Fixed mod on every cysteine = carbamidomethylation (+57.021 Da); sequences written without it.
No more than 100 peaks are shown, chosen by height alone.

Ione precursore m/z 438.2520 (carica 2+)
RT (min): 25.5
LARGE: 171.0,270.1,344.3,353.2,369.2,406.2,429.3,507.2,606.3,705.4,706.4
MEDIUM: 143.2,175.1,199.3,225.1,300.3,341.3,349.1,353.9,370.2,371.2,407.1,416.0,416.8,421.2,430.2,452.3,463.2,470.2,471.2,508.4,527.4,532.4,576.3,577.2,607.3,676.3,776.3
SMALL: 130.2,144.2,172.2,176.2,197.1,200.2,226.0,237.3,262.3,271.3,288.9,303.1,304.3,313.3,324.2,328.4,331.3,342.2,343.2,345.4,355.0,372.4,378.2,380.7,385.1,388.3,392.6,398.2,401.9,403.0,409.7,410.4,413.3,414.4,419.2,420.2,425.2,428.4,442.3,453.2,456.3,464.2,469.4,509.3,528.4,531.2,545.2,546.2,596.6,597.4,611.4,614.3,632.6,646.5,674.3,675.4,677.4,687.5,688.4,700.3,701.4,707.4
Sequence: VAVVTGSSR
Confidence: 99%
Chemical formula: C36H66N12O13; Calculated monoisotopic mass: 874.4872 Da; Precursor error: +2.5 ppm; Explained intensity: 70%; Backbone bonds with an ion: 7 of 8; Precursor neutral mass: 874.489 Da; Stretches of unproven order: V1-A2
Assignments: 175.1 is y1, 349.1 is y3, 406.2 is y4, 507.2 is y5, 606.3 is y6, 705.4 is y7, 353.2 is y7(2+), 171.0 is b2, 270.1 is b3, 369.2 is b4, 470.2 is b5, 527.4 is b6, 614.3 is b7, 452.3 is b5-18, 143.2 is a2, 341.3 is a4, 429.3 is precursor-18(2+), 370.2 is b4+i, 407.1 is y4+i, 453.2 is b5-18+i, 471.2 is b5+i, 508.4 is y5+i, 607.3 is y6+i, 706.4 is y7+i

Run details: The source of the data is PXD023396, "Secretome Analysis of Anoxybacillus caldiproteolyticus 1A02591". Sample species: Thermaerobacillus caldiproteolyticus. Sample details: strain: 1A02591; material: culture supernatant (secretome); medium: casein medium (0.3% casein, 0.2% yeast extract, artificial seawater, pH 7.5); time: 12 h growth at 55°C; extract: TCA/acetone precipitated proteins, trypsin digest; genome: JAEILW000000000. The peptides come from proteins digested with trypsin. Fragmentation by CID; spectra measured on LTQ Orbitrap Elite. Expect fragment mass errors of up to 0.5 m/z.